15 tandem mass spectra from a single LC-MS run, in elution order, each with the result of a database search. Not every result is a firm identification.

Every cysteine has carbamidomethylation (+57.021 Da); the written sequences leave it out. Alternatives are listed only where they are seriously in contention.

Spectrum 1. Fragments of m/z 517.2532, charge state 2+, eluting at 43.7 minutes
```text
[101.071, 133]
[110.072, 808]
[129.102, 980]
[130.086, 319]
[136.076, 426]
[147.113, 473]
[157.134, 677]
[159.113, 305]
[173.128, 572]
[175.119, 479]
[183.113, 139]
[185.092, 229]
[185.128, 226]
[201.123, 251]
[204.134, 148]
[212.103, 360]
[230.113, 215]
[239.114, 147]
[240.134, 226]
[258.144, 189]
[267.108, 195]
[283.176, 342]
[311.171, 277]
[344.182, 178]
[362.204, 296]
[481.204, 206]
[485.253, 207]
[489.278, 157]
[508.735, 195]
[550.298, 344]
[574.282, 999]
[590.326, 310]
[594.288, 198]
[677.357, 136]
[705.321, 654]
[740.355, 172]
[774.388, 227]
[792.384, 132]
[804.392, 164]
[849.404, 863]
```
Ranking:
#1 HEVDLYEK at M+1, probability 75%
#2 other, probability 25%
Peaks accounted for:
110.072  immonium H
129.102  y1-H2O
130.086  y1-NH3
136.076  immonium Y
147.113  y1
239.114  a2
258.144  y2-H2O
267.108  b2
481.204  b4
594.288  b5

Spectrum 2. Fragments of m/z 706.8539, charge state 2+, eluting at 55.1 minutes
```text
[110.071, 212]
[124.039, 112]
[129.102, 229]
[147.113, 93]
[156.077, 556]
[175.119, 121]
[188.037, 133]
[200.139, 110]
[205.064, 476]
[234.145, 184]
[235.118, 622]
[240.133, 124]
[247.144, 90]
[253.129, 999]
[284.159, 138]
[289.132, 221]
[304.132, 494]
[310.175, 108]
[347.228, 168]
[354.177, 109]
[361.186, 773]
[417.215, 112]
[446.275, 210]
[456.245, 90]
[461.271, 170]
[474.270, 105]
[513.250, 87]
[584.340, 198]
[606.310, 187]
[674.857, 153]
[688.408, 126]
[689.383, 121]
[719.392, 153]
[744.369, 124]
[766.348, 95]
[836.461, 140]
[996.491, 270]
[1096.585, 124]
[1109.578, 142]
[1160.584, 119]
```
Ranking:
#1 GM[+15.9949]VLCKPGSITPH, probability 99%
Elemental formula: C60H101N17O18S2; Calculated monoisotopic mass: 1411.6952 Da; Share of listed intensity explained: 57%; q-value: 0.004
Peaks accounted for:
110.071  immonium H
156.077  y1
205.064  b2
235.118  y2-H2O
240.133  b3-CH4SO
253.129  y2
289.132  CK internal
304.132  b3
354.177  y3
417.215  b4
456.245  PGSIT internal
513.250  b5-CH4SO
674.857  parent-CH4SO^2
836.461  y8
996.491  y9
1096.585  b11-CH4SO
1109.578  y10
1160.584  b11

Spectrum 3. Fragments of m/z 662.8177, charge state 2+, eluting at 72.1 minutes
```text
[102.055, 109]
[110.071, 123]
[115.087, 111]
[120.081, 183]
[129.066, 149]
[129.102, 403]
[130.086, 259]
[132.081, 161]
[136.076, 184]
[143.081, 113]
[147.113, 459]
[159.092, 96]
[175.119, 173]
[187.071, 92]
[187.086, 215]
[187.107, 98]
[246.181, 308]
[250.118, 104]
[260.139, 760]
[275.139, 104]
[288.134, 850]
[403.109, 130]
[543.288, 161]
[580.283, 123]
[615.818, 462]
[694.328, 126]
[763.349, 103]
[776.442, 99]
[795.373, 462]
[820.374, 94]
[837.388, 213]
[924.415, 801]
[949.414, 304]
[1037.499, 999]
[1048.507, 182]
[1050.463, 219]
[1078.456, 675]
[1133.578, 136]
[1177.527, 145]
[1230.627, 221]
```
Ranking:
#1 SRWEGFGEEVK at M+1, probability 90%
Elemental formula: C59H86N16O19; Calculated monoisotopic mass: 1322.6255 Da; Share of listed intensity explained: 31%; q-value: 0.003
Peaks accounted for:
102.055  immonium E
120.081  immonium F
129.102  y1-H2O
130.086  y1-NH3
147.113  y1
159.092  immonium W
246.181  y2
763.349  b6
820.374  b7
949.414  b8
1050.463  a9
1078.456  b9
1177.527  b10

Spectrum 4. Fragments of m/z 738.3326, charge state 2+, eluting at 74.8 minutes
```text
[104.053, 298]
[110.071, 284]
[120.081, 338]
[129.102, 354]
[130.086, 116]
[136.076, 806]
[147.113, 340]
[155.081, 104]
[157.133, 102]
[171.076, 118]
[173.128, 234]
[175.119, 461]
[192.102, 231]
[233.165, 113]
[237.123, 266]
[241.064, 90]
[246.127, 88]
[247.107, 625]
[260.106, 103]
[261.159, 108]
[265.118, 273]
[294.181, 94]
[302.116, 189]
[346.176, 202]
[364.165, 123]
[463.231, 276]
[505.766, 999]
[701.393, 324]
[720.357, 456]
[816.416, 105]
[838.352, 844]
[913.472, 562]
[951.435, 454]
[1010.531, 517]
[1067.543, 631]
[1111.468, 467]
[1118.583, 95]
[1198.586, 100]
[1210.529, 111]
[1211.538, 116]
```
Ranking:
#1 YTVCISCQVGCK at M+1, probability 99%
Elemental formula: C60H99N17O20S3; Calculated monoisotopic mass: 1473.6414 Da; Share of listed intensity explained: 45%; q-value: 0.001
Peaks accounted for:
129.102  y1-H2O
130.086  y1-NH3
136.076  immonium Y
147.113  y1
237.123  a2
247.107  b2-H2O
260.106  VC internal
265.118  b2
346.176  b3-H2O
364.165  y3
463.231  y4
838.352  y7
951.435  y8
1111.468  y9
1210.529  y10
1211.538  y10 M+1

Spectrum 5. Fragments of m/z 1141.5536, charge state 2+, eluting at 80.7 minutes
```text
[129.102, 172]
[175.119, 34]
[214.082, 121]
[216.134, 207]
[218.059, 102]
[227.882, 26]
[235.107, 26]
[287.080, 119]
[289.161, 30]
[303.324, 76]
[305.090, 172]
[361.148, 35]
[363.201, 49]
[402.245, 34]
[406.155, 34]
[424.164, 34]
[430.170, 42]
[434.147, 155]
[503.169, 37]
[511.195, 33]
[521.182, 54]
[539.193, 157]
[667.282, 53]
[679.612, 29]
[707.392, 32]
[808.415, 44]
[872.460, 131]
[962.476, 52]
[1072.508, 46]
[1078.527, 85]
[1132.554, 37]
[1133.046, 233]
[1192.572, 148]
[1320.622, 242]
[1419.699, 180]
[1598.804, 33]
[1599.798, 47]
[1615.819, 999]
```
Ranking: no confident match

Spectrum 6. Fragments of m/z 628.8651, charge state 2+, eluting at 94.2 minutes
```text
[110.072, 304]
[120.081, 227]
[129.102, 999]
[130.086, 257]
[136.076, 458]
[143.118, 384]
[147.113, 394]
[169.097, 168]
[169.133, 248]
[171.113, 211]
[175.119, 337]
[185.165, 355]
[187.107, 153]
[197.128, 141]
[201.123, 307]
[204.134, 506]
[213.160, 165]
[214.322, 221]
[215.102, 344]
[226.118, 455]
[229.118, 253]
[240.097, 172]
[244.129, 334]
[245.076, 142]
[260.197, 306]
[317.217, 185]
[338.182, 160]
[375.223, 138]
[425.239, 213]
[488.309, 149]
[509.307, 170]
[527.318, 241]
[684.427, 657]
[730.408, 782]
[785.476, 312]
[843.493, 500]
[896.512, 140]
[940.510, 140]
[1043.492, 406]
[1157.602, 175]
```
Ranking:
#1 GLDKLGLENIGK, probability 99%
Elemental formula: C55H97N15O18; Calculated monoisotopic mass: 1255.7136 Da; Share of listed intensity explained: 40%; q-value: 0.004
Peaks accounted for:
129.102  y1-H2O
130.086  y1-NH3
143.118  a2
147.113  y1
171.113  b2
187.107  y2-NH3
204.134  y2
317.217  y3
509.307  b5-H2O
527.318  b5
730.408  y7
843.493  y8
940.510  b9

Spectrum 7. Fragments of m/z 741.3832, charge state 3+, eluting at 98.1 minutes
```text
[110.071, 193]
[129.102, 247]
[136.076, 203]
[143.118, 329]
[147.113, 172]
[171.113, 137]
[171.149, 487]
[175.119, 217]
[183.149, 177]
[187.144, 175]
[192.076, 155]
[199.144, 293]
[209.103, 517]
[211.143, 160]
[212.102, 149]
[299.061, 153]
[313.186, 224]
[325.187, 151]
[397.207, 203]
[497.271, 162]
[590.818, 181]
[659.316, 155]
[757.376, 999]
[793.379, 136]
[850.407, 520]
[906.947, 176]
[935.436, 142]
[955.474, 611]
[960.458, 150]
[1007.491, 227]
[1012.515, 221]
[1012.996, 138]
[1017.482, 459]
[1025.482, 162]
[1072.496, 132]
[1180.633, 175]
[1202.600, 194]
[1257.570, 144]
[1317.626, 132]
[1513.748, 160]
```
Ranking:
#1 VVNPLGEPVDGKGPIETTES[+27.9949]R, probability 30%
#2 VVNPLGEPVDGKGPIET[+27.9949]TESR, probability 25%
#3 VVNPLGEPVDGKGPIETT[+27.9949]ESR, probability 25%
#4 other, probability 20%
Same sequence; the site is what is uncertain.
Peaks accounted for under the best match:
143.118  LG-CO internal
171.113  LG internal
171.149  a2
175.119  y1
183.149  PL-CO internal
199.144  b2
211.143  PL internal
212.102  NP internal
313.186  b3
325.187  NPL internal
397.207  PLGE internal
497.271  PVDGK internal
659.316  y12^2
757.376  y14^2
850.407  y16^2
906.947  y17^2
955.474  y18^2
960.458  y8
1017.482  y9
1202.600  y11
1317.626  y12
1513.748  y14

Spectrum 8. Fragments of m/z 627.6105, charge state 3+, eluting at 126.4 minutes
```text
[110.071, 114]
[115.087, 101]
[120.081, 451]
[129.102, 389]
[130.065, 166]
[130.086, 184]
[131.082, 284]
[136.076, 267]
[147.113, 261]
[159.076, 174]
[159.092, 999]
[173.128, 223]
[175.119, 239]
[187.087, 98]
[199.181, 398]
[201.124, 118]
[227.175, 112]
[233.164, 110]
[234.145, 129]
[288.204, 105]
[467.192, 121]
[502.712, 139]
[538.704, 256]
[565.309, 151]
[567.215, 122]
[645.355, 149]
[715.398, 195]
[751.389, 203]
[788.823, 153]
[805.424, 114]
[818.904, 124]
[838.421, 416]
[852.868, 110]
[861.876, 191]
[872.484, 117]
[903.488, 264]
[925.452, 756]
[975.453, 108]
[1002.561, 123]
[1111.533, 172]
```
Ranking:
#1 SAGYYNGPIDGIWGSASK with a calcium ion in place of two protons (+37.947 Da); the site is not settled, probability 40%
#2 other, probability 60%
Peaks accounted for:
129.102  y1-H2O
130.086  y1-NH3
131.082  a2
136.076  immonium Y
147.113  y1
159.076  b2
159.092  immonium W
234.145  y2
805.424  y8
852.868  y16-H2O^2
861.876  y16^2

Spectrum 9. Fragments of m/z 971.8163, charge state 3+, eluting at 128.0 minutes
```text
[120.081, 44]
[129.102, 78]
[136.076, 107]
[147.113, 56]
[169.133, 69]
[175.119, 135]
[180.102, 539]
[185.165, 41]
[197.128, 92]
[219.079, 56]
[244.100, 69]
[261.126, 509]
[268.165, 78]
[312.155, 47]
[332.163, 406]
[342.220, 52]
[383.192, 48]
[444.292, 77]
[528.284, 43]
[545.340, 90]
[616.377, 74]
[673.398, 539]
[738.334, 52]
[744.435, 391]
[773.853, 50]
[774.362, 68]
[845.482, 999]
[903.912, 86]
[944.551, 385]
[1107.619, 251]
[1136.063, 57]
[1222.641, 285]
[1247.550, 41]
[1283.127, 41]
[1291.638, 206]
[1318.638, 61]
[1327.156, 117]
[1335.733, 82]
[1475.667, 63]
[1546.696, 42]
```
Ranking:
#1 IM[+15.9949]APVDN[+0.9840]GYKTDEQLEFVTAGATGLVR at M+1, probability 80%
#2 IM[+15.9949]APVDNGYKTDEQ[+0.9840]LEFVTAGATGLVR at M+1, probability 10%
Peaks accounted for under the best match:
120.081  immonium F
136.076  immonium Y
175.119  y1
197.128  b2-CH4SO
219.079  M[+15.9949]A internal
261.126  b2
268.165  b3-CH4SO
312.155  PVD internal
332.163  b3
383.192  APVD internal
444.292  y4
528.284  b5
545.340  y5
616.377  y6
673.398  y7
744.435  y8
845.482  y9
944.551  y10

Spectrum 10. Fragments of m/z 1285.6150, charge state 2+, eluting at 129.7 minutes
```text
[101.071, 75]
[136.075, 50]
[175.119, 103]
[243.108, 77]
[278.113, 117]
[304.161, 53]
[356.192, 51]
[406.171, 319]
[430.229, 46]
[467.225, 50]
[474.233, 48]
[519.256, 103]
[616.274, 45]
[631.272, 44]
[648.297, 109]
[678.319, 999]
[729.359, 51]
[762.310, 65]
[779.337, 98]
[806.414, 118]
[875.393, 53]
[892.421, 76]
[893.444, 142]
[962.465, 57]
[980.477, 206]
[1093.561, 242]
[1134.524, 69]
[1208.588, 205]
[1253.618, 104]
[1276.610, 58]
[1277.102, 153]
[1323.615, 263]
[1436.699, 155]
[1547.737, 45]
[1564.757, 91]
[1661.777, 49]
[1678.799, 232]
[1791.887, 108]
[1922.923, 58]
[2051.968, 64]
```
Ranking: unassigned

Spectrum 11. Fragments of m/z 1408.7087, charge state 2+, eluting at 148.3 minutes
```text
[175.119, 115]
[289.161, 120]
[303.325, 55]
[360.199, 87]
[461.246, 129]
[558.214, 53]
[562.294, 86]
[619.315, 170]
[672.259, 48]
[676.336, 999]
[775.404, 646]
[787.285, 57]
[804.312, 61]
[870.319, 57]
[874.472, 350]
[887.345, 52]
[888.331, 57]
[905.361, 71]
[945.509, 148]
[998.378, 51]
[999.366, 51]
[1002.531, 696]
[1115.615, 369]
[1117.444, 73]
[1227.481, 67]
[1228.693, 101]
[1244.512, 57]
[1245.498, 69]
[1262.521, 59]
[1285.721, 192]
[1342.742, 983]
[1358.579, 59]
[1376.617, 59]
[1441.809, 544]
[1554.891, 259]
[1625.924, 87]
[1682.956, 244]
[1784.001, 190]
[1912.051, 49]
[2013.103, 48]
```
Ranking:
#1 NADGTTNN[+0.9840]TQTAAVIGGLLGAVVGGTTANR at M+1, probability 30%
#2 NADGTTN[+0.9840]NTQTAAVIGGLLGAVVGGTTANR at M+1, probability 30%
#3 N[+0.9840]ADGTTNNTQTAAVIGGLLGAVVGGTTANR at M+1, probability 15%
#4 NADGTTNNTQ[+0.9840]TAAVIGGLLGAVVGGTTANR at M+1, probability 5%
Peaks accounted for under the best match:
175.119  y1
289.161  y2
360.199  y3
461.246  y4
562.294  y5
619.315  y6
676.336  y7
775.404  y8
874.472  y9
945.509  y10
1002.531  y11
1115.615  y12
1228.693  y13
1285.721  y14
1342.742  y15
1554.891  y17
1625.924  y18

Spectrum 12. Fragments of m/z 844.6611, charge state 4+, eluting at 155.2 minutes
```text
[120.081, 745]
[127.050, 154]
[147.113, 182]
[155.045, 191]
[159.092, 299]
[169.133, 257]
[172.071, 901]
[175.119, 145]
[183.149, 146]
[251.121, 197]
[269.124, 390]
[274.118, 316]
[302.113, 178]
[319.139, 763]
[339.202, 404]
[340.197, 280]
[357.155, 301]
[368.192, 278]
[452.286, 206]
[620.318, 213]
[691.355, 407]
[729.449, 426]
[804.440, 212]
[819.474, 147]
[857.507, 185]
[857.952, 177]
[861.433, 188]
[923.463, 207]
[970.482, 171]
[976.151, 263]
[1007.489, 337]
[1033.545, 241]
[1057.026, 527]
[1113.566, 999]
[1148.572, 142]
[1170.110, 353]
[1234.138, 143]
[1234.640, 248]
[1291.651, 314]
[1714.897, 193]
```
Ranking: not identified

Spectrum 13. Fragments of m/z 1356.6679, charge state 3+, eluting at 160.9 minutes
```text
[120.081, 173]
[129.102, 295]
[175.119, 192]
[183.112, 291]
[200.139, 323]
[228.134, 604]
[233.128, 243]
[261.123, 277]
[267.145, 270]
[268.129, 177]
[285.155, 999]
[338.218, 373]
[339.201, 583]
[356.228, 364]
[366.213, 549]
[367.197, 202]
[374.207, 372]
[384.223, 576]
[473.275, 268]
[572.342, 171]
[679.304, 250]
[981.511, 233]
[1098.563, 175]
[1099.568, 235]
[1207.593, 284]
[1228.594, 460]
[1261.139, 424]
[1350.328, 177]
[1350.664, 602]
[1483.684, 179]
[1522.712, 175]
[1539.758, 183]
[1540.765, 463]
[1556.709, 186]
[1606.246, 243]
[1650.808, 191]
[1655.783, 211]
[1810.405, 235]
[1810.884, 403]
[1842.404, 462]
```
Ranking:
#1 QVGVPYIVVFLNKEDQLDDEDKEEMLELVEM[+15.9949]EVR at M+1, probability 80%
#2 QVGVPYIVVFLNKEDQLDDEDKEEM[+15.9949]LELVEMEVR at M+1, probability 10%
Same sequence; the site is what is uncertain.
Peaks accounted for under the best match:
120.081  immonium F
175.119  y1
200.139  a2
228.134  b2
233.128  PY-CO internal
261.123  PY internal
267.145  b3-H2O
268.129  b3-NH3
285.155  b3
356.228  a4
366.213  b4-H2O
367.197  b4-NH3
374.207  PYI internal
384.223  b4
473.275  VPYI internal
572.342  PYIVV internal
679.304  y5
1350.328  parent-H2O^3
1350.664  parent-NH3^3
1522.712  y12
1556.709  y25^2
1606.246  y26^2
1650.808  y13
1655.783  y27^2
1842.404  y30^2

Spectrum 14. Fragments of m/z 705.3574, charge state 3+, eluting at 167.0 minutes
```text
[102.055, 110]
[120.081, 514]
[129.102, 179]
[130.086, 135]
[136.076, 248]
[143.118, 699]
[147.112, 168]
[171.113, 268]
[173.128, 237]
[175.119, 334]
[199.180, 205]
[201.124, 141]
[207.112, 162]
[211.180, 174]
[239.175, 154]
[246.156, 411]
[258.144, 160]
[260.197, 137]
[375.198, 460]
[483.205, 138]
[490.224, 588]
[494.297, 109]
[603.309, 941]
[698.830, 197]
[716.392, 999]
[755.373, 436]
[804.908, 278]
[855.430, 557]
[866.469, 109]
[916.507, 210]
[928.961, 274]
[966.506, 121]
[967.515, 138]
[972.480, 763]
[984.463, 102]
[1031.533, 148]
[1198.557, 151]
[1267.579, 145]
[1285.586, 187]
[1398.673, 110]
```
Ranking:
#1 ALSYAVIDEVDSILIDEAR and a sodium ion in place of a proton (+21.982 Da), position not fixed by the fragments, probability 90%
Peaks accounted for:
102.055  immonium E
136.076  immonium Y
143.118  AV-CO internal
171.113  AV internal
173.128  LS-CO internal
175.119  y1
201.124  LS internal
246.156  y2
375.198  y3
490.224  y4
603.309  y5
698.830  y12^2
716.392  y6
755.373  y13^2
804.908  y14^2
916.507  y8
984.463  b9
1031.533  y9
1198.557  b11
1267.579  b12-H2O
1285.586  b12
1398.673  b13

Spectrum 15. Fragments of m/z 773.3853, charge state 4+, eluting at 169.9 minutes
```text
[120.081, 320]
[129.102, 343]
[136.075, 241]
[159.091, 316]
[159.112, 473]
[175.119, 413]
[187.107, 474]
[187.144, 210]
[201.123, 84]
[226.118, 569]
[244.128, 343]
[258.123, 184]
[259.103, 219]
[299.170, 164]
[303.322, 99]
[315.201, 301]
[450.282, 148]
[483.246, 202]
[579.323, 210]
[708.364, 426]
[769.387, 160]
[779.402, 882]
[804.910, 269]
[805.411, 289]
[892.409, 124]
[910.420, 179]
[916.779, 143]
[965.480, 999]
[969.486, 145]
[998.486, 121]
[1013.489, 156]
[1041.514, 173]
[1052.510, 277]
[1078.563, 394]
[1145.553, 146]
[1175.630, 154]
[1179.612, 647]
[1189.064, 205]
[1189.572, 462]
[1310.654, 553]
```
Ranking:
#1 VSGVSGNLSSVGSDTLANLMTLWAEEFKR plus a sodium ion in place of a proton (+21.982 Da), site not determined, probability 90%
Peaks accounted for:
120.081  immonium F
159.091  immonium W
159.112  a2
175.119  y1
187.107  b2
201.123  LS internal
226.118  b3-H2O
244.128  b3
258.123  WA internal
259.103  SGN internal
299.170  LAN internal
450.282  y3
483.246  y7^2
579.323  y4
708.364  y5
769.387  y12^2
779.402  y6
804.910  y13^2
805.411  y13^2 M+1
916.779  y25^3
965.480  y7
969.486  b11-H2O
1052.510  y18^2
1078.563  y8
1145.553  y20^2
1179.612  y9
1189.064  y21^2
1189.572  y21^2 M+1
1310.654  y10

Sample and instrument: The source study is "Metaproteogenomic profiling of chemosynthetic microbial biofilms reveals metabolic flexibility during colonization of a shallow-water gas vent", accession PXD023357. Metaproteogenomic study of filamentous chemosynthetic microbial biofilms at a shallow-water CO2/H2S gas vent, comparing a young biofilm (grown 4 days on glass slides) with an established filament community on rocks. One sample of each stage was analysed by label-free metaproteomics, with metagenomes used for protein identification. Proteins extracted in Laemmli buffer with DTT, sonication, 95 °C, then urea; SDS-PAGE in-gel tryptic digest; label-free nanoLC-MS/MS on C18 with Q Exactive HF, data-dependent top-20 HCD; X!Tandem search against metagenomes. Sample details: organism: microbial mat metagenome (Epsilon- and Gammaproteobacteria); material: filamentous microbial biofilm; setting: shallow-water marine gas vent, about 3 m depth; extract: total protein, Laemmli buffer and urea, in-gel trypsin digest; method: label-free nanoLC-MS/MS, C18, Q Exactive HF, data-dependent acquisition. Proteins were cut into peptides with trypsin.